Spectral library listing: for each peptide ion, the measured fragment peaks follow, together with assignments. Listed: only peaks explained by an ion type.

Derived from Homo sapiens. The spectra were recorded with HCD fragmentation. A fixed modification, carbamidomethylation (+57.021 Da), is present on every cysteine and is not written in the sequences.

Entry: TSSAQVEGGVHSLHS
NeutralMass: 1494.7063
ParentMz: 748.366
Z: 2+
mass: [110.072, 131.083, 159.078, 161.093, 171.078, 183.115, 189.088, 200.105, 201.125, 225.100, 243.111, 251.152, 258.111, 269.125, 287.137, 329.147, 338.183, 347.158, 443.229, 457.209, 475.217, 556.281, 566.782, 574.290, 580.288, 654.330, 736.377, 775.386, 793.402, 904.436, 922.443, 1003.508, 1021.516]
h: [69, 12, 31, 10, 12, 9, 25, 27, 8, 32, 36, 9, 56, 10, 28, 51, 28, 11, 31, 29, 9, 9, 11, 10, 46, 8, 22, 21, 90, 55, 92, 21, 100]
ion: ["imm H", "internal SA-CO", "internal SA", "a2", "b2-H2O", "internal SL-H2O", "b2", "internal AQ", "internal SL", "y2-H2O", "y2", "internal LH", "b3-H2O", "internal SAQ-H2O", "internal SAQ", "b4-H2O", "y3-H2O", "b4", "y4", "b5-H2O", "b5", "b6-H2O", "y11-NH3++", "b6", "y5", "y13++", "y7", "y8-H2O", "y8", "y9-H2O", "y9", "y10-H2O", "y10"]
Assignment confidence: 0.99

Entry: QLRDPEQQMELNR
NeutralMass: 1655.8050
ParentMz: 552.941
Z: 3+
mass: [175.119, 214.154, 227.102, 248.137, 257.123, 261.089, 272.134, 289.162, 355.161, 361.185, 361.680, 381.224, 385.219, 386.692, 398.252, 402.245, 425.215, 425.711, 450.721, 489.243, 489.741, 495.266, 496.252, 513.277, 531.288, 546.938, 593.304, 645.307, 662.327, 708.339, 711.375, 721.360, 722.347, 739.371, 772.379, 773.362, 790.386, 850.406, 867.428, 901.425, 918.443, 978.454, 995.482]
h: [26, 4, 13, 24, 5, 8, 20, 19, 8, 13, 13, 5, 10, 11, 9, 55, 26, 15, 15, 13, 15, 39, 66, 29, 72, 17, 27, 9, 100, 8, 4, 14, 44, 38, 13, 31, 33, 11, 14, 10, 14, 4, 4]
ion: ["y1", "a2", "internal PE", "b4-H2O++", "internal QQ", "internal ME", "y2-NH3", "y2", "internal PEQ", "b6-H2O++", "b6-NH3++", "b3-NH3", "y3-NH3", "y6-H2O++", "b3", "y3", "b7-H2O++", "b7-NH3++", "y7-H2O++", "b8-H2O++", "b8-NH3++", "b4-H2O", "b4-NH3", "b4", "y4", "precursor-H2O+++", "b5-NH3", "y5-NH3", "y5", "y11++", "a6", "b6-H2O", "b6-NH3", "b6", "y6-H2O", "y6-NH3", "y6", "b7-NH3", "b7", "y7-NH3", "y7", "b8-NH3", "b8"]
Assignment confidence: 0.99

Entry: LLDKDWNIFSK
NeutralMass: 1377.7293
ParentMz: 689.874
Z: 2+
mass: [120.081, 129.102, 130.086, 147.112, 159.092, 199.180, 216.134, 227.175, 234.145, 244.129, 302.111, 342.203, 359.156, 381.212, 416.155, 494.297, 519.275, 529.239, 576.787, 585.325, 608.339, 633.329, 794.418, 868.418, 885.445, 909.445, 998.533, 1037.541, 1152.568, 1265.652]
h: [100, 88, 17, 28, 9, 71, 12, 20, 46, 17, 5, 8, 6, 35, 9, 7, 10, 6, 21, 9, 8, 13, 17, 5, 12, 30, 10, 10, 29, 5]
ion: ["imm F", "y1-H2O", "y1-NH3", "y1", "imm W", "a2", "y2-H2O", "b2", "y2", "internal DK", "internal DW", "b3", "internal DKD", "y3", "internal DWN", "y4", "y8++", "internal DWNI", "y9++", "b5", "y5", "y10++", "y6", "b7-NH3", "b7", "y7", "b8", "y8", "y9", "y10"]
Assignment confidence: 0.99

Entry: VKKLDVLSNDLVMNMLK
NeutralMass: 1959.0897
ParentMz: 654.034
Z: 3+
mass: [129.104, 147.114, 185.167, 201.126, 202.085, 213.162, 230.080, 246.094, 260.200, 317.112, 345.163, 377.136, 391.241, 430.199, 505.287, 636.328, 648.361, 735.398, 848.483, 963.511, 1077.559, 1147.566, 1164.587]
h: [13, 16, 10, 12, 11, 10, 10, 17, 15, 22, 15, 16, 12, 10, 29, 100, 11, 99, 43, 41, 34, 14, 41]
ion: ["y1-H2O", "y1", "internal VL-CO", "internal LS", "internal SN", "internal VL", "internal ND", "internal MN", "y2", "internal SND", "internal VMN", "internal MNM", "y3", "internal LSND", "y4", "y5", "precursor-NH3+++", "y6", "y7", "y8", "y9", "y10-NH3", "y10"]
Assignment confidence: 0.90